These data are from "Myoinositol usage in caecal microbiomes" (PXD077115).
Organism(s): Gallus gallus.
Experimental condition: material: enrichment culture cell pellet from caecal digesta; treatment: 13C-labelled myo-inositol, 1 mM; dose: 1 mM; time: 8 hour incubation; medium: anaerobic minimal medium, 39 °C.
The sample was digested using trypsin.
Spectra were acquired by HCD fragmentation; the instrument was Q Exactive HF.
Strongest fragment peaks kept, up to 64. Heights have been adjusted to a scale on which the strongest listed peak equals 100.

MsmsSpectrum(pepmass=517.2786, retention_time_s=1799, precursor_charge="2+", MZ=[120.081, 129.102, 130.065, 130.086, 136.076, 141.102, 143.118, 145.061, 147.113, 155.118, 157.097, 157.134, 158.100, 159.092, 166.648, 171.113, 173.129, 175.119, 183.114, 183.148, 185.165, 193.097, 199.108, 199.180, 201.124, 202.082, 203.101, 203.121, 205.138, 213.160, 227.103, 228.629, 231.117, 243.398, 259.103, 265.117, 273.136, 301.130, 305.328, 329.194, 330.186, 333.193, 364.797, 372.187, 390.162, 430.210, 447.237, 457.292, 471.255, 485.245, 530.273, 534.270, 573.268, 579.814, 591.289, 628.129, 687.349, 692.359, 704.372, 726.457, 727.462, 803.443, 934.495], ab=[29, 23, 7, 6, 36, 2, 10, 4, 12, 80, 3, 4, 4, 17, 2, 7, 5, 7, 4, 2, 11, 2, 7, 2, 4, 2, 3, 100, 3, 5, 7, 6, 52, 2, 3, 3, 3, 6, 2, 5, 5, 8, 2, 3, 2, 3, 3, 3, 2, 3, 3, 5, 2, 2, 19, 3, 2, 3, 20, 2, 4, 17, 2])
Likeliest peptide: VMVLGSNWK
Probability: 0.99
PTMs: none | Molecular formula: C47H76N12O12S | Precursor error: +0.0 ppm | Bond coverage: 7 of 8 | Neutral mass: 1032.543 Da | Order taken from the database: V1-M2
Fragment assignments: 129.10 (y1-H2O), 130.09 (y1-NH3), 143.12 (internal LG-CO), 145.06 (internal GS), 147.11 (y1), 159.09 (imm W), 171.11 (internal LG), 185.17 (internal VL-CO), 202.08 (internal SN), 203.12 (a2), 213.16 (internal VL), 231.12 (b2), 259.10 (internal GSN), 273.14 (internal NW-CO), 301.13 (internal NW), 330.19 (b3), 333.19 (y2), 372.19 (internal LGSN), 430.21 (y3-NH3), 447.24 (y3), 534.27 (y4), 591.29 (y5), 687.35 (y6-NH3), 704.37 (y6), 803.44 (y7)